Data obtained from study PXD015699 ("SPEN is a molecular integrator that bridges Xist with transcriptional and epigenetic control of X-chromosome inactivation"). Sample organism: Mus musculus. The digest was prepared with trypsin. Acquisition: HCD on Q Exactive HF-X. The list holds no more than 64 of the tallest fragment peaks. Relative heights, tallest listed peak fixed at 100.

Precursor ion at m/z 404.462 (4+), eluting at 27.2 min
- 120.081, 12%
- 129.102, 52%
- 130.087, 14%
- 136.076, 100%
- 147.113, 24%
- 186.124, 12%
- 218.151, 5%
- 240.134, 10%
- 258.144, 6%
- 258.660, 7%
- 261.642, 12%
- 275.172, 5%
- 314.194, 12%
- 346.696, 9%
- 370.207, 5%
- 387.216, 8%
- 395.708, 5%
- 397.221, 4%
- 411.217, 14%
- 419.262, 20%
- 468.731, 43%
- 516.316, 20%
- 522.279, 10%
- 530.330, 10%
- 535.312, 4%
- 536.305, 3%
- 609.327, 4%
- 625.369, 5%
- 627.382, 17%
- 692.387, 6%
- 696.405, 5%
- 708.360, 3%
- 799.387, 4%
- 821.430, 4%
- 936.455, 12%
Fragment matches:
- y1, 147.11
- y4, 419.26
- y5, 516.32
- y5^2, 258.66
- b4, 522.28
- b4^2, 261.64
- b6, 692.39
- b6^2, 346.70
- b7, 821.43
- b7^2, 411.22
- b8, 936.46
- b8^2, 468.73
- y1-18, 129.10
- y1-17, 130.09
- GK internal, 186.12
- PSGK internal, 370.21
- Imm-Y, 136.08
Peptide call: HRLDLGEDYPSGKK
Assignment confidence: confident, 99%
Calculated mass: 1613.8162 Da; Backbone bonds with an ion: 7 of 13; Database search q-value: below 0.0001; Protein match: ATP-dependent RNA helicase DHX15 (Dhx15, O35286); Protein positions: 5-18; Precursor neutral mass: 1613.819 Da; Residues the ladder does not order: H1-D4, L5-G6, S11-K13